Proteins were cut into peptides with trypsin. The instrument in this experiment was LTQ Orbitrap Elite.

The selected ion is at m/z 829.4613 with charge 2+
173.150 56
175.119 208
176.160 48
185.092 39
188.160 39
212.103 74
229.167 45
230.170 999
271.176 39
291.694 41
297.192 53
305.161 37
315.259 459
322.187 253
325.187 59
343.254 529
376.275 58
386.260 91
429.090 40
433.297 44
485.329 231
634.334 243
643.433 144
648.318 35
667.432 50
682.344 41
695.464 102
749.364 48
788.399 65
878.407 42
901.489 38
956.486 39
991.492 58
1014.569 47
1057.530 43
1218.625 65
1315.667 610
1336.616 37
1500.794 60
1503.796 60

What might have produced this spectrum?
(tmt)-IPGGIIEDSC(cam)VLR
Confidence: very high

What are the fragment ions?
175.12 is y1; 634.33 is y5; 749.36 is y6; 878.41 is y7; 991.49 is y8; 1218.63 is y11; 1315.67 is y12; 343.25 is b1; 667.43 is b5; 271.18 is y2-NH3; 315.26 is a1; 212.10 is int. PGG; 325.19 is int. PGGI; 230.17 is whole tag

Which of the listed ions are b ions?
b1 and b5.